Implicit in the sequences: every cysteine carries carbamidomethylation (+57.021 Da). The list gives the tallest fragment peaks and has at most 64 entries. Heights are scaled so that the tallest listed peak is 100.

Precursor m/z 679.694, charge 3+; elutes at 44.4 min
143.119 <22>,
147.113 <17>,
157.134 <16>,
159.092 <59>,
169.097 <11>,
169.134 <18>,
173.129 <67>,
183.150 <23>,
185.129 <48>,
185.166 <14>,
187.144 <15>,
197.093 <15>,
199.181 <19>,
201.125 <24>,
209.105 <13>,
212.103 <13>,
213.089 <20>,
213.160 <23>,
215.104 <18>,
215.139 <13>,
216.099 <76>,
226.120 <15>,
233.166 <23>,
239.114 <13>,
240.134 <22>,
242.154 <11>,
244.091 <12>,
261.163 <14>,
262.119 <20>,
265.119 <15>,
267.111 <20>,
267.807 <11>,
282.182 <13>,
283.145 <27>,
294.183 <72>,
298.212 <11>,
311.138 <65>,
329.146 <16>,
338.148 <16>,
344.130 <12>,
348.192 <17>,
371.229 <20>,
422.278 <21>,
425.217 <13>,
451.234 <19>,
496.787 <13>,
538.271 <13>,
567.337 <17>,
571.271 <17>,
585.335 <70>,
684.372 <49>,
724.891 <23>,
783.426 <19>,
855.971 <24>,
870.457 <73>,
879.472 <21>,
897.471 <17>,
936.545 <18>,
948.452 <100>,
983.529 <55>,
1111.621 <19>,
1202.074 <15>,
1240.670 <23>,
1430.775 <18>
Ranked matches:
1) (+42.01)-ATNFLAHEKIWFDKFK	very high
Formula: C99H141N23O24
Calculated monoisotopic mass: 2036.0520 Da
Bonds covered: 11 of 15
Protein: Elongation factor 1-delta (EEF1D, P29692)
Residues: 2-17
Order not shown by the fragments: A1-T2, F4-L5, A6-H7, F12-D13
Labelled peaks: 870.457 -> y6, 294.183 -> y2, 311.138 -> b3-18, 159.092 -> immonium W, 983.529 -> y7, 684.372 -> y5, 724.891 -> y11^2, 1240.670 -> y9, 422.278 -> y3, 371.229 -> int EKI, 1111.621 -> y8, 451.234 -> int LAHE, 1430.775 -> y11-18, 215.104 -> b2, 147.113 -> y1, 329.146 -> b3, 338.148 -> int AHE, 197.093 -> b2-18, 538.271 -> int FDKF

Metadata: Source species: Homo sapiens. Conditions of this sample: material: cultured colon cancer cells; method: Q Exactive LC-MS/MS. Proteolytic enzyme: trypsin. Fragmented using HCD.